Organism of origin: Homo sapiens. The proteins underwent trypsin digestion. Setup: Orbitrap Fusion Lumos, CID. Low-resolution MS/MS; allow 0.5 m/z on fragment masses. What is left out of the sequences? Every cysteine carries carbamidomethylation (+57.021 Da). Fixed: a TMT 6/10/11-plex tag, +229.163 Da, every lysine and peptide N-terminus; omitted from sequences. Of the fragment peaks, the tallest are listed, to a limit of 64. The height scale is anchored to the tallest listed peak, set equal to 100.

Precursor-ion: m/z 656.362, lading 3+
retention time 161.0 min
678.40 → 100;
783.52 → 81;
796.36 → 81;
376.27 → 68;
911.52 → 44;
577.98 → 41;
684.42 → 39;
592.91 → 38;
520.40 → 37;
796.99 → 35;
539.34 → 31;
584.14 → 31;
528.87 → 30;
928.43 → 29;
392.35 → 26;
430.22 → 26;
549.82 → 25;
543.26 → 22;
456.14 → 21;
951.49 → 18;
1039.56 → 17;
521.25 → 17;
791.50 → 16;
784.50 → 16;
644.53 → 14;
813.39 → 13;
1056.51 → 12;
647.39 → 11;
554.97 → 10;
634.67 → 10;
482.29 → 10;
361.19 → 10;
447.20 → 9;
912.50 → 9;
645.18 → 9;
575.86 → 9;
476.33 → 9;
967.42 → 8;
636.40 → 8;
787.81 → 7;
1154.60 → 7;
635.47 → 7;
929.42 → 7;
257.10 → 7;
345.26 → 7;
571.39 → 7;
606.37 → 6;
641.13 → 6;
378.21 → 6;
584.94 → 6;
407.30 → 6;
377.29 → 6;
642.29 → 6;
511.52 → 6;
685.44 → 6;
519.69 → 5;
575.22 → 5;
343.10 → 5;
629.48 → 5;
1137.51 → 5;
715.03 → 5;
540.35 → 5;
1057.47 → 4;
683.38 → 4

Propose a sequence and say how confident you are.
{"LLDLVQQS(+27.99)CNYK": 0.90}

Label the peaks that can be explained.
783.52 = b5 | 796.36 = b11++ | 376.27 = y1 | 911.52 = b6 | 577.98 = b8++ | 684.42 = b4 | 592.91 = y7++ | 520.40 = b7++ | 539.34 = y2 | 528.87 = y6++ | 928.43 = y5 | 392.35 = b5++ | 543.26 = a3 | 1039.56 = b7 | 784.50 = b5 isotope | 813.39 = y4 | 1056.51 = y6 | 447.20 = b6-H2O++ | 912.50 = b6 isotope | 636.40 = y3-NH3 | 1154.60 = b8 | 929.42 = y5 isotope | 571.39 = b3 | 407.30 = y4++ | 377.29 = y1 isotope | 685.44 = b4 isotope | 519.69 = y6-H2O++ | 715.03 = b10++ | 540.35 = y2 isotope | 1057.47 = y6 isotope

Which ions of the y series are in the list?
y1, y2, y4, y5, y6 and y7.

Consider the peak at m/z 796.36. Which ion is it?
m/z 796.36 is b11++: the first 11 residues (LLDLVQQSCNY), charge 2+.

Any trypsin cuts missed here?
No missed cleavages.

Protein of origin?
NHP2-like protein 1 (SNU13, P55769), residues 22 to 33.